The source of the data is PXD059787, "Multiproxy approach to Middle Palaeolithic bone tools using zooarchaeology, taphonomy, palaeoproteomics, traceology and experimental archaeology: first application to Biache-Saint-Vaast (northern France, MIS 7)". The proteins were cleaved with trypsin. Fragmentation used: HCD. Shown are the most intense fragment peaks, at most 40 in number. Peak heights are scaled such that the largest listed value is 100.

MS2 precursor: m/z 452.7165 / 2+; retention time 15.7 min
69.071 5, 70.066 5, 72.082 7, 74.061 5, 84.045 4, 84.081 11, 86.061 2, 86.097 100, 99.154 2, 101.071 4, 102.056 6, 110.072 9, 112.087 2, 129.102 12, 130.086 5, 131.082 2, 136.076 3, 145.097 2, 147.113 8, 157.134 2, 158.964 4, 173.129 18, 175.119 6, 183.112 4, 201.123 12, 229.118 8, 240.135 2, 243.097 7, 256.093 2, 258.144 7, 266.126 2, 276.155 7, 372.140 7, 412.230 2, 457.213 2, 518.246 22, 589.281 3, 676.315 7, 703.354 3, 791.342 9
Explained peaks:
y1 +K 147.113
y2 +E 276.155
y4 +P[+15.9949]E 518.246
y5 +A 589.281
y6 +S 676.315
y7 +D 791.342
b2 +ID 229.118
y1-H2O 129.102
y1-NH3 130.086
y2-H2O 258.144
a2 201.123
int. P[+15.9949]E 243.097
int. P[+15.9949]EE 372.140
P immonium 70.066
E-H2O immonium 84.045
K-NH3 immonium 84.081
L/I immonium 86.097
E immonium 102.056
Match: IDSAP[+15.9949]EEK [favoured]